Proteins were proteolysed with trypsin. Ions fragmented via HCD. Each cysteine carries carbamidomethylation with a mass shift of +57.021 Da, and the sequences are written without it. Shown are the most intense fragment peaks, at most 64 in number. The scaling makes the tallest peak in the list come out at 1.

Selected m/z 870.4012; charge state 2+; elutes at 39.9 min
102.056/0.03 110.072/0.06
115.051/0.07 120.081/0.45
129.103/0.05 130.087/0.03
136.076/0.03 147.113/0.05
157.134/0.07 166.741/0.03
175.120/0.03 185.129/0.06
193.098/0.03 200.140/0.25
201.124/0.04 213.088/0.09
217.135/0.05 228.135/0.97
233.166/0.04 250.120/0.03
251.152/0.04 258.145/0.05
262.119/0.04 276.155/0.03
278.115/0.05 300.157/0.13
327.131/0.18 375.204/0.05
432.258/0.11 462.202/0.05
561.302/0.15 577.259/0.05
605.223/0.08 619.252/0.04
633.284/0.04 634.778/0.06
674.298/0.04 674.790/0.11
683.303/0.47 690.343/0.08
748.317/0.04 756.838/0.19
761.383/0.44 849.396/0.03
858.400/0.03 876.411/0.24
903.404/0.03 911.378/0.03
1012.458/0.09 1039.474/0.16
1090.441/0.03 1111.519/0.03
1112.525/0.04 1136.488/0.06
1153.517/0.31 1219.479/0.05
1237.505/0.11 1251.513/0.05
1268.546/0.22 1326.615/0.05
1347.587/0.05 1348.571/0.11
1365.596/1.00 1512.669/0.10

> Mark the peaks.
147.11 y1, 276.16 y2, 432.26 y3, 561.30 y4, 690.34 y5, 761.38 y6, 876.41 y7, 1039.47 y8, 1153.52 y9, 577.26 y9²⁺, 1268.55 y10, 634.78 y10²⁺, 1365.60 y11, 683.30 y11²⁺, 1512.67 y12, 756.84 y12²⁺, 115.05 b1, 228.14 b2, 375.20 b3, 129.10 y1-H2O, 130.09 y1-NH3, 258.15 y2-H2O, 858.40 y7-H2O, 1136.49 y9-NH3, 1251.51 y10-NH3, 1347.59 y11-H2O, 1348.57 y11-NH3, 674.30 y11-H2O²⁺, 674.79 y11-NH3²⁺, 748.32 y12-NH3²⁺, 200.14 a2, 213.09 internal PD, 250.12 internal NY-CO, 278.12 internal NY, 327.13 internal PDN, 605.22 internal PDNYD, 102.06 imm(E), 120.08 imm(F), 136.08 imm(Y)

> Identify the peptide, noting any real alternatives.
  (+43.01)-AIFPDNYDAEEREK (prob. 0.99)

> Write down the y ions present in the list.
y1, y2, y3, y4, y5, y6, y7, y8, y9, y10, y11 and y12.

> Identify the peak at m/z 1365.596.
The signal at m/z 1365.596 corresponds to y11, namely the last 11 residues (PDNYDAEEREK), charge 1+.

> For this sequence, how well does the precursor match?
Compared with the calculated m/z (870.3972), the error amounts to +4.6 ppm.

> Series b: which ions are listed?
b1, b2 and b3.